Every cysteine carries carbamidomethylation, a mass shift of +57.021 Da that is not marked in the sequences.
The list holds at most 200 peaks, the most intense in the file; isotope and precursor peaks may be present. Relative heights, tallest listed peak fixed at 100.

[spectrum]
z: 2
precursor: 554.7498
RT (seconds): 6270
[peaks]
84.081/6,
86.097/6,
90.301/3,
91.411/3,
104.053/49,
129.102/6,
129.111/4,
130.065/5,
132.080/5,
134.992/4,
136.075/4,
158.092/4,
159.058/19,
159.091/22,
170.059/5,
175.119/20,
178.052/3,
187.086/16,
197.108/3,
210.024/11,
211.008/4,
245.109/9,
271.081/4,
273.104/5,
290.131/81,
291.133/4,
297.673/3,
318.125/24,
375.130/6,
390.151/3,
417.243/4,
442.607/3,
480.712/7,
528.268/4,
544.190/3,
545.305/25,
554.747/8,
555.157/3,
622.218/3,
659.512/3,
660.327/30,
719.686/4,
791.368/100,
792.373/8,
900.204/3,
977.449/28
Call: MWMDQLER (99%)
Share of listed intensity explained: 74%
Neutral mass: 1107.485 Da
Order not fixed by the main ion series: L6-E7
Peak assignments: imm(L/I) at 86.097, imm(M) at 104.053, y_1-NH3 at 158.092, imm(W) at 159.091, y_1 at 175.119, a_2 at 290.131, a_2 iso1 at 291.133, b_2 at 318.125, internal MDQ at 375.130, y_3 at 417.243, y_7-NH3++ at 480.712, y_4-NH3 at 528.268, y_4 at 545.305, precursor++ at 554.747, y_5 at 660.327, y_6 at 791.368, y_6 iso1 at 792.373, y_7 at 977.449

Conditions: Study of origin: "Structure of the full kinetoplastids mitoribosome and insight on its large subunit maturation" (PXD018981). The study covers Leishmania tarentolae and Trypanosoma cruzi cruzi. The digest was prepared with trypsin. Acquisition was done on Q Exactive.